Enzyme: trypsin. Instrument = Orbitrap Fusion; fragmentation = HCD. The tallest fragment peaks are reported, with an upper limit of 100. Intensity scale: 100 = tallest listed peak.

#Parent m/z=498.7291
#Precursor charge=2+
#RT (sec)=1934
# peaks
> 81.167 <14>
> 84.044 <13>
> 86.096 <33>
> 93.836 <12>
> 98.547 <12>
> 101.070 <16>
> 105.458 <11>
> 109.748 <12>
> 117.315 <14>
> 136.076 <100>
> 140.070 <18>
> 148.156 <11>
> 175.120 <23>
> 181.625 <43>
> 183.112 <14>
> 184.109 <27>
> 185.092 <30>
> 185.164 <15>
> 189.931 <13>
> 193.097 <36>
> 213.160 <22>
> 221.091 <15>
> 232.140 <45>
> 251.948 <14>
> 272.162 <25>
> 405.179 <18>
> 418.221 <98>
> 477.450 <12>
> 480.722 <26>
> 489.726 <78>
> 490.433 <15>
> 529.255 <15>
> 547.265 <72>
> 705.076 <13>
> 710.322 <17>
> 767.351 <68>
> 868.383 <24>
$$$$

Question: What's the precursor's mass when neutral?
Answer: Mass (neutral) 995.444 Da, computed as (m/z − 1.00728) × 2.

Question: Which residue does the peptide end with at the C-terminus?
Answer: It is arginine (R).

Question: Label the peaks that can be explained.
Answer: immonium E-18 (84.04), a1 (101.07), immonium Y (136.08), y1 (175.12), int(GY-28) (193.10), int(GY) (221.09), y2 (232.14), y3 (418.22), prec-18^2+ (489.73), y4-18 (529.26), y4 (547.27), y5 (710.32), y6 (767.35)

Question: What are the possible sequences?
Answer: QTGYEWGR, probability 99%

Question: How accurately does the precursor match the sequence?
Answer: Calculated m/z: 498.7303; error: -2.5 ppm.

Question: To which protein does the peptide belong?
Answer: Pre-mRNA-processing-splicing factor 8A (PRP8A, Q9SSD2), residues 2256 to 2263; the same sequence is also encoded elsewhere (other genes: 2).